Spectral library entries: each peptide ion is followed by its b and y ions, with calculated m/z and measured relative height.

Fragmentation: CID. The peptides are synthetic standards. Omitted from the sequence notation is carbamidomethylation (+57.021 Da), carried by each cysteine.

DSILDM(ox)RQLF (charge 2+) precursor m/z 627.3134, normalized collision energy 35
279.170	13	y2
316.150	11	b3
424.203	1	b7²⁺
429.234	10	b4
469.742	8	y7²⁺
488.232	33	b8²⁺
526.284	12	y8²⁺
544.261	100	b5
563.330	8	y4
569.800	1	y9²⁺
691.297	3	b6
710.365	12	y5
825.392	43	y6
847.398	4	b7
938.476	28	y7
975.456	39	b8
1088.541	9	b9

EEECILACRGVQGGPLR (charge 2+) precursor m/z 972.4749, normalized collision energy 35
385.256	4	y3
388.135	2	b3
442.277	4	y4
470.278	2	y9²⁺
499.299	10	y5
548.166	2	b4
550.293	2	y10²⁺
585.812	2	y11²⁺
609.766	2	b10²⁺
627.357	10	y6
642.354	4	y12²⁺
661.250	3	b5
698.896	6	y13²⁺
726.426	4	y7
774.334	2	b6
778.911	74	y14²⁺
780.351	2	b14²⁺
783.447	36	y8
828.877	1	b15²⁺
843.432	100	y15²⁺
845.371	4	b7
885.419	1	b16²⁺
907.954	71	y16²⁺
939.548	7	y9
1099.579	1	y10
1161.503	10	b9
1170.616	2	y11
1218.524	2	b10
1283.700	2	y12
1317.593	7	b11
1445.651	10	b12
1502.673	5	b13
1559.694	6	b14
1769.831	9	b16

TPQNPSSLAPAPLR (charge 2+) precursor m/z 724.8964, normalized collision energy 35
288.203	1	y2
327.166	2	b3
385.256	11	y3
412.753	2	y8²⁺
441.209	18	b4
456.293	5	y4
504.795	2	y10²⁺
538.262	2	b5
553.346	70	y5
561.817	2	y11²⁺
624.383	48	y6
625.294	25	b6
674.373	18	y13²⁺
712.326	12	b7
737.467	13	y7
824.499	10	y8
825.410	11	b8
896.447	12	b9
911.531	9	y9
993.500	36	b10
1008.584	100	y10
1064.537	4	b11
1122.627	23	y11
1250.685	8	y12
1274.674	2	b13

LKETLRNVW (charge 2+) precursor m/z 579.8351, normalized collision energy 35
205.097	13	y1
242.186	19	b2
304.166	4	y2
371.229	18	b3
394.724	1	y6²⁺
418.208	2	y3
428.256	2	b7²⁺
459.246	2	y7²⁺
472.277	6	b4
477.790	100	b8²⁺
523.293	40	y8²⁺
574.310	12	y4
585.361	2	b5
687.394	13	y5
741.462	13	b6
788.441	42	y6
855.505	7	b7
917.484	96	y7
954.573	27	b8

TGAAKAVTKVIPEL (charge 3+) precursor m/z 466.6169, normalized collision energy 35
159.076	12	b2
215.126	1	b5²⁺
230.114	10	b3
261.145	4	y2
300.179	1	b7²⁺
301.151	3	b4
350.703	5	b8²⁺
400.250	9	y7²⁺
429.246	2	b5
471.281	2	y4
485.303	1	y9²⁺
549.350	17	y10²⁺
570.350	7	y5
584.869	89	y11²⁺
599.351	12	b7
620.387	100	y12²⁺
648.898	88	y13²⁺
698.445	9	y6
700.399	3	b8
799.492	12	y7
927.562	1	b10

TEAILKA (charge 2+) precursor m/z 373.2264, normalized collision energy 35
218.150	4	y2
231.098	55	b2
302.135	10	b3
328.703	23	b6²⁺
331.234	11	y3
415.219	8	b4
444.318	12	y4
515.355	100	y5
528.303	8	b5
644.398	2	y6
656.398	6	b6

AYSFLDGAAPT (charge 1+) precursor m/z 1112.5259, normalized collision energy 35
531.241	2	y6
644.325	11	y7
697.319	6	b6
754.341	2	b7
825.378	21	b8
878.425	44	y9
896.415	100	b9
993.468	13	b10

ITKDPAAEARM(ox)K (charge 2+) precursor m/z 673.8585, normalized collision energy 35
343.234	5	b3
445.232	4	y8²⁺
458.261	60	b4
502.745	6	y9²⁺
521.286	7	y4
566.793	24	y10²⁺
600.806	3	b11²⁺
617.316	11	y11²⁺
626.351	3	b6
650.329	4	y5
697.388	2	b7
721.366	3	y6
792.403	2	y7
826.430	12	b8
889.456	100	y8
1004.483	16	y9
1053.569	2	b10
1132.578	2	y10

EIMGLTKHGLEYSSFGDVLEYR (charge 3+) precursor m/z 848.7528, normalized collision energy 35
243.134	4	b2
338.182	59	y2
340.192	4	y5²⁺
374.174	4	b3
387.215	2	b7²⁺
431.196	7	b4
467.225	30	y3
484.255	11	b9²⁺
499.751	9	y8²⁺
540.797	4	b10²⁺
543.267	6	y9²⁺
544.280	11	b5
580.309	44	y4
586.783	4	y10²⁺
605.318	17	b11²⁺
645.328	7	b6
668.314	13	y11²⁺
679.377	100	y5
686.850	19	b12²⁺
730.366	33	b13²⁺
732.836	9	y12²⁺
773.423	19	b7
789.378	6	y13²⁺
794.404	39	y6
817.888	50	y14²⁺
851.426	9	y7
875.927	6	b16²⁺
886.418	30	y15²⁺
910.482	4	b8
933.441	54	b17²⁺
950.465	20	y16²⁺
967.503	13	b9
982.975	13	b18²⁺
998.494	85	y8
1000.989	48	y17²⁺
1039.517	24	b19²⁺
1057.531	22	y18²⁺
1080.587	7	b10
1085.526	85	y9
1104.038	9	b20²⁺
1151.562	89	y20²⁺
1172.558	65	y10
1185.570	11	b21²⁺
1208.104	6	y21²⁺
1209.630	9	b11
1335.622	24	y11
1372.693	4	b12
1464.664	7	y12
1634.770	2	y14

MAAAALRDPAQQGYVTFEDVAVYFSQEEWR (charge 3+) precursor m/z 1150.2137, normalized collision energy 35
361.198	17	y2
490.241	13	y3
491.225	4	y7²⁺
529.280	2	b6
619.283	23	y4
622.291	2	y9²⁺
641.322	4	b13²⁺
657.809	1	y10²⁺
685.381	6	b7
707.344	1	y11²⁺
722.854	8	b14²⁺
747.342	32	y5
764.857	2	y12²⁺
772.388	9	b15²⁺
800.408	12	b8
822.912	5	b16²⁺
834.374	82	y6
896.446	6	b17²⁺
897.461	2	b9
902.912	2	y14²⁺
953.436	5	y15²⁺
960.967	7	b18²⁺
968.498	6	b10
981.442	100	y7
1002.971	6	y16²⁺
1018.481	24	b19²⁺
1068.015	64	b20²⁺
1084.502	5	y17²⁺
1096.557	17	b11
1103.533	70	b21²⁺
1113.013	6	y18²⁺
1144.506	19	y8
1153.068	2	b22²⁺
1177.042	3	y19²⁺
1224.615	11	b12
1234.599	73	b23²⁺
1243.574	59	y9
1276.590	3	y21²⁺
1281.637	5	b13
1308.134	59	b24²⁺
1314.611	58	y10
1325.116	3	y22²⁺
1351.650	36	b25²⁺
1382.630	3	y23²⁺
1413.680	9	y11
1415.679	31	b26²⁺
1444.700	12	b14
1460.680	2	y24²⁺
1480.200	28	b27²⁺
1528.707	8	y12
1543.769	19	b15
1544.721	60	b28²⁺
1552.741	4	y26²⁺
1588.260	2	y27²⁺
1623.778	3	y28²⁺
1637.761	38	b29²⁺
1644.816	6	b16
1657.749	7	y13
1659.297	3	y29²⁺
1791.885	2	b17
1804.818	3	y14
1905.865	5	y15
1920.927	2	b18